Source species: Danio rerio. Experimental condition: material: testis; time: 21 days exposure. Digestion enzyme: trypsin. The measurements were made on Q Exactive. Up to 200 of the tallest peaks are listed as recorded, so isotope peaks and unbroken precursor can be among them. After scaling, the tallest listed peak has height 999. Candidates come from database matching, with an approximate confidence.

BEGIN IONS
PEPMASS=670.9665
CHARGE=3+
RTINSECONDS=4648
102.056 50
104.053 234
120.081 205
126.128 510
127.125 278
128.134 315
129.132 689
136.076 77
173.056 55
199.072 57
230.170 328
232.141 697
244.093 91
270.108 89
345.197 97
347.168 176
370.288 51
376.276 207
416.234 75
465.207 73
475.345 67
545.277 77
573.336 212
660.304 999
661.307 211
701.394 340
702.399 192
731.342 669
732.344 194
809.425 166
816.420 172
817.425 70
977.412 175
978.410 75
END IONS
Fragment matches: y2 = 232.141, y3 = 347.168, y5 = 573.336, y7 = 701.394, y8 = 816.420, b1 = 345.197, b2 = 416.234, b3 = 545.277, b4 = 660.304, b5 = 731.342, b7 = 977.412, int DG = 173.056, int DGA = 244.093, Imm-E = 102.056, Imm-M = 104.053, cleaved tag = 230.170, reporter = 126.128, reporter = 127.125, reporter = 128.134, reporter = 129.132, b4 13C = 661.307, y7 13C = 702.399, b5 13C = 732.344, y8 13C = 817.425, b7 13C = 978.410
Best candidate: (tmt)-DAEDAMDAM(ox)DGALLDGR (confidence 0.50); alternatively (tmt)-DAEDAMDAM(ox)DGAILDGR (confidence 0.50)
The I/L forms fit the peaks equally well.
Measured neutral mass: 2009.878 Da